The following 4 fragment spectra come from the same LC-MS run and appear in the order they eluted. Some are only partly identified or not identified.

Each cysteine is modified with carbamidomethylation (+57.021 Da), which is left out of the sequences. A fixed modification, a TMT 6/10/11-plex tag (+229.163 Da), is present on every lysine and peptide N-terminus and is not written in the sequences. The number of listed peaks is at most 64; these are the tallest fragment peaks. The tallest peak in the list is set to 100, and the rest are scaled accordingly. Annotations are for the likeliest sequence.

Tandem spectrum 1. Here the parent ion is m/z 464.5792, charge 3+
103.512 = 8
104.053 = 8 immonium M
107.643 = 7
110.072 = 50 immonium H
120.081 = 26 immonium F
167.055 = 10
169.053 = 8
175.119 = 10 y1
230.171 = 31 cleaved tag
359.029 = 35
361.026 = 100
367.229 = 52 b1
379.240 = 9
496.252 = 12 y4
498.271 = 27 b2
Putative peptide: HMLADVFSSR
Confidence: 90%
Modified residues: only the fixed ones; Share of listed intensity explained: 55%; Cleavages seen: 4 of 9; Source protein: Translin-associated protein X (tsnax, Q4V8Z1); Measured neutral mass: 1390.716 Da

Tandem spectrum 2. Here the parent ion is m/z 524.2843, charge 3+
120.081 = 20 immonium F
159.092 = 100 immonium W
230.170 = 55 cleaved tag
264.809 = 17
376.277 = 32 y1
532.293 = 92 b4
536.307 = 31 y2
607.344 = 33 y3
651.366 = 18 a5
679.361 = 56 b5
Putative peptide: SSGAFVWACK
Confidence: 99%
Modified residues: only the fixed ones; Share of listed intensity explained: 96%; Cleavages seen: 5 of 9; Source protein: Isocitrate dehydrogenase [NADP] (idh2, Q7ZUP6); Measured neutral mass: 1569.831 Da

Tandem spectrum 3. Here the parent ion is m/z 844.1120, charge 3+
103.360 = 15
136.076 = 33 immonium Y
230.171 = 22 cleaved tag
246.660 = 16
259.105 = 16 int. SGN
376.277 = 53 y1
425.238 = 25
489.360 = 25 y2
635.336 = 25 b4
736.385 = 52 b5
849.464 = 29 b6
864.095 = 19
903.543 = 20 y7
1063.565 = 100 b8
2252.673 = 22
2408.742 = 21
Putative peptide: SFGNTLVDVCAYAGSGNVLK
Confidence: 90%
Modified residues: only the fixed ones; Share of listed intensity explained: 76%; Cleavages seen: 7 of 19; Source protein: 26S proteasome non-ATPase regulatory subunit 2 (psmd2, Q6PHK7); Measured neutral mass: 2529.314 Da

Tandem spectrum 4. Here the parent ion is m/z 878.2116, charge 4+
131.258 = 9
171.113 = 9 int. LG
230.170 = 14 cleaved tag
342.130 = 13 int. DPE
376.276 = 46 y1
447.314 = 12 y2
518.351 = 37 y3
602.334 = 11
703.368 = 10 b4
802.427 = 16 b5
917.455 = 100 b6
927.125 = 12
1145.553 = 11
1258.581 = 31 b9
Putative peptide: GTEWVDPEDPTVIAENELLGAAAAIEAAAK
Confidence: 60%
Measured neutral mass: 3508.817 Da

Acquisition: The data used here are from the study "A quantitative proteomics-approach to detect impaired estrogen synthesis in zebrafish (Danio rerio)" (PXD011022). The specimen is from Danio rerio. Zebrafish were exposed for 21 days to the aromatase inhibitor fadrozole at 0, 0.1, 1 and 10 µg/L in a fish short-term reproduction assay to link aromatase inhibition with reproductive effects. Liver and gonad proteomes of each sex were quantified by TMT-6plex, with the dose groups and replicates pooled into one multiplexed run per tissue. Sample conditions: material: testis; time: 21 days exposure. The peptides result from digestion with trypsin. Instrument of acquisition: Q Exactive.